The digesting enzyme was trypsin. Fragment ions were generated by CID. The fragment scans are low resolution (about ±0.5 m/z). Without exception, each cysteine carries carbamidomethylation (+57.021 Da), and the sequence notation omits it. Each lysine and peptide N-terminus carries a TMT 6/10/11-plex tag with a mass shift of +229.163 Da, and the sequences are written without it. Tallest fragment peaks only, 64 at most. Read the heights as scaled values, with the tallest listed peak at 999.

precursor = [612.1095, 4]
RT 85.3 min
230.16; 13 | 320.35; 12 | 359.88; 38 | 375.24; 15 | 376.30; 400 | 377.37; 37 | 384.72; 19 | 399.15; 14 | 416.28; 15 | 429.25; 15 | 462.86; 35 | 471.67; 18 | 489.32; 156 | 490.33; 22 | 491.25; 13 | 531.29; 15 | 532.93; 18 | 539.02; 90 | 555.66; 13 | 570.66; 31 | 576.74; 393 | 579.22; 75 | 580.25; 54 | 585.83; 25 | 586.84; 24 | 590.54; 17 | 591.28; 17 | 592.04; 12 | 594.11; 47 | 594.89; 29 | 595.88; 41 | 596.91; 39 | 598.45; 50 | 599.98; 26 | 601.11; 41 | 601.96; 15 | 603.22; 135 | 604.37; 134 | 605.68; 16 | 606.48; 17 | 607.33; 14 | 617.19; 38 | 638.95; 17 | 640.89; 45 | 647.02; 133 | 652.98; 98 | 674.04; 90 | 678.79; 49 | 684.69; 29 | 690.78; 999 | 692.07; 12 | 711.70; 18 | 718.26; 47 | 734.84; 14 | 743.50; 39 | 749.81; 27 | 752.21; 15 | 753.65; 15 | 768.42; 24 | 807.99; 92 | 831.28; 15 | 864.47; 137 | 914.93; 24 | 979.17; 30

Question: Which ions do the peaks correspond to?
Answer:
y1: 376.30
y2: 489.32
y3: 617.19
y4: 718.26
y4²⁺: 359.88
y12³⁺: 603.22
b6: 768.42
b10²⁺: 678.79
b12²⁺: 807.99
b13²⁺: 864.47
b14²⁺: 914.93
b15²⁺: 979.17
y1 13C: 377.37
y2 13C: 490.33

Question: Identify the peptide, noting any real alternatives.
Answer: AAGPLESSGKEEITQLK
P(correct): 99%